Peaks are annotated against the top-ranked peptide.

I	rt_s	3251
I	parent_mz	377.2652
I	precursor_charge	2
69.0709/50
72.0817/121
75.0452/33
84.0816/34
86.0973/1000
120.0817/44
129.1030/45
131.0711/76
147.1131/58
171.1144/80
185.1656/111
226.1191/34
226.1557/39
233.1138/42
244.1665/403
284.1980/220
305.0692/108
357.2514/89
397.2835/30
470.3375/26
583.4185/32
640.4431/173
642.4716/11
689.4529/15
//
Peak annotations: 86.10 is immonium L/I, 244.17 is y2, 284.20 is b3, 640.44 is y6, 357.25 is y3, 171.11 is b2, 147.11 is y1, 129.10 is y1-H2O, 226.16 is y2-H2O, 84.08 is immonium K-NH3, 583.42 is y5, 397.28 is b4, 470.34 is y4
Hits:
1) IGLILPK	confident
Modifications: none; Molecular formula: C37H68N8O8; Calculated monoisotopic mass: 752.5160 Da; Error: -0.2 ppm; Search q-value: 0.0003; Source protein: Diacylglycerol kinase (PF3D7_1471400, Q8IKC5); Protein's organism: Plasmodium falciparum; Neutral mass: 752.516 Da

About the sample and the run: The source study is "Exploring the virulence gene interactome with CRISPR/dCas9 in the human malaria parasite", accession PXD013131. Sample: Plasmodium falciparum 3D7. Experimental condition: strain: 3D7. Protease used: trypsin. Instrument = Q Exactive HF-X; fragmentation = HCD.